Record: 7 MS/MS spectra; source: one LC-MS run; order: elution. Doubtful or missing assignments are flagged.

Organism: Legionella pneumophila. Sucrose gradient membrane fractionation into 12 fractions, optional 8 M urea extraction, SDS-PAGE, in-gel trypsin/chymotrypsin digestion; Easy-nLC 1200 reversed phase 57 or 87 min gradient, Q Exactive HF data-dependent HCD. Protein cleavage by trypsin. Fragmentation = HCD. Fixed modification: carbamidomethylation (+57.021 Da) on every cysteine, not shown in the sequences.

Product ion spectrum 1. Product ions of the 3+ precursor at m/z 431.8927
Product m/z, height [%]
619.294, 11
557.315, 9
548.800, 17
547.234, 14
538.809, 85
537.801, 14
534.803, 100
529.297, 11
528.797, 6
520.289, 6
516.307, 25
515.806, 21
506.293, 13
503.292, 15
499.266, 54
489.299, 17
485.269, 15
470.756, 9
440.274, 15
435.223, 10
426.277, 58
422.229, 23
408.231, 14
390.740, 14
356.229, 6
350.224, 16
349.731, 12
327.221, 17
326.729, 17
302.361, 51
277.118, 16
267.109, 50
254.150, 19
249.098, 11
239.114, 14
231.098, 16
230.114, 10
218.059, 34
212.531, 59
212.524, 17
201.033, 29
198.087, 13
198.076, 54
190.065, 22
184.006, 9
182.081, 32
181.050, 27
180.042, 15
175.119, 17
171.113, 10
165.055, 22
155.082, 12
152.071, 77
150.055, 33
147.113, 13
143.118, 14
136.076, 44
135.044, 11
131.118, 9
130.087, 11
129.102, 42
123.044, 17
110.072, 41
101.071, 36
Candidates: none found

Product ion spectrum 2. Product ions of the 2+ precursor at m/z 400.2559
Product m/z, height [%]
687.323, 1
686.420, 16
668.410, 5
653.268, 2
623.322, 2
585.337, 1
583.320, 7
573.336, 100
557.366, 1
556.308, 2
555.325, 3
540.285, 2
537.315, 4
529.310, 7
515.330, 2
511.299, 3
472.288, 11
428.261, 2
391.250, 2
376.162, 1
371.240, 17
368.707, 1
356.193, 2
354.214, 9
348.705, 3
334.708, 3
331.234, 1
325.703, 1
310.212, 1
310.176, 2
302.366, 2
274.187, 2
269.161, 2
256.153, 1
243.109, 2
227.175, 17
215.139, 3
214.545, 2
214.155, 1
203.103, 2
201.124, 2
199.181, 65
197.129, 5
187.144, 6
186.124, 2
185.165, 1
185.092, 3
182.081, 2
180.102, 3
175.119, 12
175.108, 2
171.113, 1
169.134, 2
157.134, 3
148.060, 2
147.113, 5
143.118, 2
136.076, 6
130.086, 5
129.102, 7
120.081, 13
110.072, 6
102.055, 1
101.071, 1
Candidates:
  LLTTPVR | very high
Formula: C36H66N10O10
Calculated monoisotopic mass: 798.4963 Da
Bonds covered: 6 of 6
Protein: Probable septum site-determining protein MinC (minC, A0AAN5PHK2)
Organism: Legionella pneumophila
Annotated peaks:
y5: 573.336
a2: 199.181
y3: 371.240
b2: 227.175
y6: 686.420
y1: 175.119
y4: 472.288
y3-NH3: 354.214
int(LT-CO): 187.144
y6-H2O: 668.410
int(PV): 197.129
int(LT): 215.139
int(TT-H2O): 185.092
y6-H2O²⁺: 334.708
y5-H2O: 555.325
y5-NH3: 556.308
parent-H2O²⁺: 391.250
y2: 274.187
int(PV-CO): 169.134
int(TT-CO): 175.108
int(TT): 203.103
b3-H2O: 310.212

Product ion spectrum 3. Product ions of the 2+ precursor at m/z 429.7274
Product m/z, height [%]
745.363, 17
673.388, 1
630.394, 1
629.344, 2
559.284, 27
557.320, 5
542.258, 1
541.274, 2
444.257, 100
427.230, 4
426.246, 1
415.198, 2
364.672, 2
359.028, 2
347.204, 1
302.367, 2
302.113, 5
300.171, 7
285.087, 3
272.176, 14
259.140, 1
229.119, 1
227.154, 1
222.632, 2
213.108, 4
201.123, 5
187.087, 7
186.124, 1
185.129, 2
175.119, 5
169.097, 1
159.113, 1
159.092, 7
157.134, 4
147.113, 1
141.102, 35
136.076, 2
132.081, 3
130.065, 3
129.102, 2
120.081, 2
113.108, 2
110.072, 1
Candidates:
  VSDPVWR | very low
Annotated peaks:
imm. W: 159.092
y1: 175.119
y4: 557.320
a2: 159.113
b2-H2O: 169.097

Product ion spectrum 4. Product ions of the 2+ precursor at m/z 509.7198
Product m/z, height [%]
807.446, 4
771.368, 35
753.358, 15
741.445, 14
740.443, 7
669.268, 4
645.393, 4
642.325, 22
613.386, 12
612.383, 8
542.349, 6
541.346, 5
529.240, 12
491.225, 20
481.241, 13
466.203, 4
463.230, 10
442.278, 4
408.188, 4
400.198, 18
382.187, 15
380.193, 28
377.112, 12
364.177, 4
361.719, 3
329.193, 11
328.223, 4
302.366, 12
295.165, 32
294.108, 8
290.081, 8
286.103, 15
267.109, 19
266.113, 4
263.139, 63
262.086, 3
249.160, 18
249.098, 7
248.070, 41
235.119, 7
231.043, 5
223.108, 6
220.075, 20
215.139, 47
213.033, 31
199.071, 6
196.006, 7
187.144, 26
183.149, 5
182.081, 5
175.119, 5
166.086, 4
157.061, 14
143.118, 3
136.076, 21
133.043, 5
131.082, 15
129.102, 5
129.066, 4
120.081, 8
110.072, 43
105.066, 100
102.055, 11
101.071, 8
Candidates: unassigned

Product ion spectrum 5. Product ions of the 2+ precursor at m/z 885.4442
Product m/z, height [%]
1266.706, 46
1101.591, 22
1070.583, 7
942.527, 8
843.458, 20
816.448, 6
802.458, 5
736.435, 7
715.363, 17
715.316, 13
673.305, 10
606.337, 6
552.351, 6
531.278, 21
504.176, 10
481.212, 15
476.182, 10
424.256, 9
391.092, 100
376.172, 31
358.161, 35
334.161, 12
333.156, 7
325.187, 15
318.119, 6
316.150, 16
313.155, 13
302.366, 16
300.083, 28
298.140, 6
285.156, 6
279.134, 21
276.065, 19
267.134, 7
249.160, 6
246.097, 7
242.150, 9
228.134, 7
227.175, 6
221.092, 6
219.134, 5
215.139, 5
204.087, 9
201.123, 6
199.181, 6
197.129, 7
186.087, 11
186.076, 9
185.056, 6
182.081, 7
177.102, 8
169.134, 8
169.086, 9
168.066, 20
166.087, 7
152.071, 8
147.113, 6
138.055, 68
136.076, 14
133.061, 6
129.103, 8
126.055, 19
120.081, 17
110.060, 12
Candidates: no reliable match

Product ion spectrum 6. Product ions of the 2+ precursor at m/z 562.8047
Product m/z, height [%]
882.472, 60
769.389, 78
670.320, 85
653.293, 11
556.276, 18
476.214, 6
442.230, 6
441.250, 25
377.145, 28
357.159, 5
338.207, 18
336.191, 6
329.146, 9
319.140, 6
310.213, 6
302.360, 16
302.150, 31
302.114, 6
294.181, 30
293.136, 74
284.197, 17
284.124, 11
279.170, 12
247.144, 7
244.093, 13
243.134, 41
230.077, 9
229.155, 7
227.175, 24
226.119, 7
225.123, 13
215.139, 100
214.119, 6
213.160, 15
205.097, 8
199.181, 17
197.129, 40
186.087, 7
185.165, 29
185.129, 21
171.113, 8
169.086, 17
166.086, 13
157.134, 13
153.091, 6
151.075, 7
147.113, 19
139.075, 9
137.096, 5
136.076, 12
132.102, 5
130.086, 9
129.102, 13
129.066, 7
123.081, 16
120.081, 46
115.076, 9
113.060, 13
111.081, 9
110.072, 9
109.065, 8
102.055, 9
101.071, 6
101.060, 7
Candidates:
  ELLVNDFFK | very high
Formula: C54H81N11O15
Calculated monoisotopic mass: 1123.5914 Da
Bonds covered: 7 of 8
Annotated peaks:
a2: 215.139
y5: 670.320
y6: 769.389
y7: 882.472
imm. F: 120.081
b2: 243.134
y2: 294.181
int(LV-CO): 185.165
int(NDF): 377.145
y3: 441.250
int(LL): 227.175
y1: 147.113
b3-H2O: 338.207
y4: 556.276
int(LL-CO): 199.181
int(LV): 213.160
b2-H2O: 225.123
y1-H2O: 129.102
y5-NH3: 653.293
a1: 102.055
int(VND): 329.146
y1-NH3: 130.086
int(ND): 230.077
int(VNDF): 476.214
int(VN): 214.119
int(LVND): 442.230

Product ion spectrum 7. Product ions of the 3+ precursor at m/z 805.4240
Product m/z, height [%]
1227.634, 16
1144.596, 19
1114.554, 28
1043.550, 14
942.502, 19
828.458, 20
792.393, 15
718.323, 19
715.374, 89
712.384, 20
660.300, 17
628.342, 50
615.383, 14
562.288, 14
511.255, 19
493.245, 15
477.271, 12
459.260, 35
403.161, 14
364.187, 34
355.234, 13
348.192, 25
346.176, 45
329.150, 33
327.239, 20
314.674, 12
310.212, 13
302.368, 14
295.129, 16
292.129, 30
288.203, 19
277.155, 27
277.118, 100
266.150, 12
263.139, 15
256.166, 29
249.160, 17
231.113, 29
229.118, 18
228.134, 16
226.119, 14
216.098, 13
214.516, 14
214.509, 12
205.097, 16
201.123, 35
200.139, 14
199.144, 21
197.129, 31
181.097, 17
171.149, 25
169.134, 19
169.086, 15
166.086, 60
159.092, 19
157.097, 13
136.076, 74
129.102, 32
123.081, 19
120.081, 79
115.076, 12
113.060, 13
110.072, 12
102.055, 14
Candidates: unidentified